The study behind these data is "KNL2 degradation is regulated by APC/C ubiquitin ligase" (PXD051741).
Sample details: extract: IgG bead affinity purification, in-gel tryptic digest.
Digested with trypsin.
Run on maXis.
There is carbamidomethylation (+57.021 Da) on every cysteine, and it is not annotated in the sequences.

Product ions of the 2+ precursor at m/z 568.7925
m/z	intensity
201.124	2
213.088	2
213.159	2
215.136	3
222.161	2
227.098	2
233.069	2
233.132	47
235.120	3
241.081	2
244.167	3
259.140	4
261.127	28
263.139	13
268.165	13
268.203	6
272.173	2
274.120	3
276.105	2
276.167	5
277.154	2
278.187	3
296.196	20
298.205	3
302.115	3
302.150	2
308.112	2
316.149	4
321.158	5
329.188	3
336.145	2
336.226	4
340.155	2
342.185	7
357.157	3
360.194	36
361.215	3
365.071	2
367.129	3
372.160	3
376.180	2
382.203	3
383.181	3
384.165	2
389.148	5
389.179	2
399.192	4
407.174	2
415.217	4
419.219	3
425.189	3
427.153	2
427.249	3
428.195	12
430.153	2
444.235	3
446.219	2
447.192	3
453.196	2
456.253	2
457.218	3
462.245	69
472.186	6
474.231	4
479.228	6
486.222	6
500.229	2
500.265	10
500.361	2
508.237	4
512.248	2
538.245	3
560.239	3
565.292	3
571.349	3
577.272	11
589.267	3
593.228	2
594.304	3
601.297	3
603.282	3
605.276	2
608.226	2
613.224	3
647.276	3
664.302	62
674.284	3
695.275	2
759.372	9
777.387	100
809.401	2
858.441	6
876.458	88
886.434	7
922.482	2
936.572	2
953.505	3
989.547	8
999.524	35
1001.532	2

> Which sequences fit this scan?
M[+15.9949]LVISDWTR [99%]

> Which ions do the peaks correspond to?
201.124 internal IS; 213.159 internal LV; 233.132 a2; 259.140 y2-17; 261.127 b2; 274.120 internal DW-28; 276.167 y2; 296.196 b3-64; 302.115 internal DW; 316.149 internal ISD; 342.185 b3-18; 360.194 b3; 389.148 internal SDW; 415.217 internal VISD; 444.235 y3-18; 462.245 y3; 560.239 y4-17; 577.272 y4; 647.276 y5-17; 664.302 y5; 759.372 y6-18; 777.387 y6; 858.441 y7-18; 876.458 y7; 989.547 y8

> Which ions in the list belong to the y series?
y2, y3, y4, y5, y6, y7 and y8.

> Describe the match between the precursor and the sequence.
Taking 568.7921 as the calculated m/z, the error equals +0.8 ppm.

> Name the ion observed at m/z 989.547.
The signal at m/z 989.547 corresponds to y8, namely the last 8 residues (LVISDWTR), charge 1+.